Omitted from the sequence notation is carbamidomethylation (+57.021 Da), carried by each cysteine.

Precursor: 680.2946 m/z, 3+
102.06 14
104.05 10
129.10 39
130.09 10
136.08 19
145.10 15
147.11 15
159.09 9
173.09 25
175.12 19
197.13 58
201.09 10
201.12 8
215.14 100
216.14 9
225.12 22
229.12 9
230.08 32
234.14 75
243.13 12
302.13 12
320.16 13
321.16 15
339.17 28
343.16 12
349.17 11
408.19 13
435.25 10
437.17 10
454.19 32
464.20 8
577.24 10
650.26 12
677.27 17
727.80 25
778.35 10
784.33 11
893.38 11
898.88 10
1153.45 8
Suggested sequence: ELNDLTAEMEDKADDDSK
Assignment confidence: firm, 99%
Runners-up: none found
PTMs: none
Theoretical neutral mass: 2037.8685 Da
Intensity explained: 78%
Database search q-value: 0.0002
Observed mass: 2037.862 Da
Explained peaks:
147.11  y1
234.14  y2
349.17  y3
464.20  y4
650.26  y6
778.35  y7
893.38  y8
1153.45  y10
577.24  y10 2+
677.27  y12 2+
727.80  y13 2+
784.33  y14 2+
898.88  y16 2+
243.13  b2
129.10  y1-H2O
130.09  y1-NH3
225.12  b2-H2O
339.17  b3-H2O
454.19  b4-H2O
102.06  a1
215.14  a2
145.10  int TA-CO
173.09  int TA
201.09  int AE
201.12  int DL-CO
229.12  int DL
230.08  int ND
302.13  int TAE
343.16  int LND
104.05  imm. M

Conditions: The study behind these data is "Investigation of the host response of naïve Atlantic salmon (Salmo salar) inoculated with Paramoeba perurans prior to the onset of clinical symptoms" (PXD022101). Biological source: Salmo salar. Experimental condition: material: blood serum. Proteolysis: trypsin. Acquired on Q Exactive with HCD.